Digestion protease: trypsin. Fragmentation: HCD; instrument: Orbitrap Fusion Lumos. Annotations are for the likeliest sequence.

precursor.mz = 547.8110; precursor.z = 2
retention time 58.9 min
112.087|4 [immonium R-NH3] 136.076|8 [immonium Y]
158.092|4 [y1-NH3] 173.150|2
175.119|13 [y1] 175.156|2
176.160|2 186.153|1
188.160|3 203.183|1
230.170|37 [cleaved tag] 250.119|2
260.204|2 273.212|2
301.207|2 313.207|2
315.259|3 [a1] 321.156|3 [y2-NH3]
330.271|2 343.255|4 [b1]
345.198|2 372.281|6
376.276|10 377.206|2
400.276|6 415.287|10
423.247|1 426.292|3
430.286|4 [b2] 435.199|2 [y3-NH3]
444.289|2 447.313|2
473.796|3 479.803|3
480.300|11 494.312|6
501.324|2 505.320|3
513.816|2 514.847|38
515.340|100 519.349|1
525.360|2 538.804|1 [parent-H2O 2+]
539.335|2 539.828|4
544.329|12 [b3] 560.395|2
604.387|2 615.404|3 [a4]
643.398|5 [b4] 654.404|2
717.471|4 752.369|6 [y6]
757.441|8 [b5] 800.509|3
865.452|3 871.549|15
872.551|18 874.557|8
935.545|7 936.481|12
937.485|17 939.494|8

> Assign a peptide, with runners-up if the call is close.
(+229.16)-LSNVNYR (high, 99%)